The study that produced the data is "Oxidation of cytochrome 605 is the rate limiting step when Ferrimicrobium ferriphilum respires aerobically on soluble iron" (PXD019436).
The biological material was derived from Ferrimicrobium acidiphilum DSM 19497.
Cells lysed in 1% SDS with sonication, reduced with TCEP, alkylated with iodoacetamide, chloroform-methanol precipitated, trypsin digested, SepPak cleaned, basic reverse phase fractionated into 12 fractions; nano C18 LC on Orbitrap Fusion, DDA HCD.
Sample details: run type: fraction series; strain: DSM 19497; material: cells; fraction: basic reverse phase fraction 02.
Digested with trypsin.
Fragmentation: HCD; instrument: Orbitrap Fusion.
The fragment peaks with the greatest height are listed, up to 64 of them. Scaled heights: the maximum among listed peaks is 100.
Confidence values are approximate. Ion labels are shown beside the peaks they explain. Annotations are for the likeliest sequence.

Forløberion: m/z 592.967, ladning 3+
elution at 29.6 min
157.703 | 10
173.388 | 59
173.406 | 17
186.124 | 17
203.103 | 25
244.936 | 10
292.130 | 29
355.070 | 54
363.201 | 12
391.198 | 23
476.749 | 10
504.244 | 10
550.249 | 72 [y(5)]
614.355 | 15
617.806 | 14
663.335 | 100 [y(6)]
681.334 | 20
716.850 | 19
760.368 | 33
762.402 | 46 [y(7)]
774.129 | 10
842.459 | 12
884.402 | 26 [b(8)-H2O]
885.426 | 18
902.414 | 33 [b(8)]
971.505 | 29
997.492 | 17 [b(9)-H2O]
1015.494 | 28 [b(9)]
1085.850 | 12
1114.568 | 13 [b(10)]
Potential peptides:
1) EKLEEDGTLVLSNDSK | 90%
Bonds covered: 4 of 15 | Neutral mass: 1775.879 Da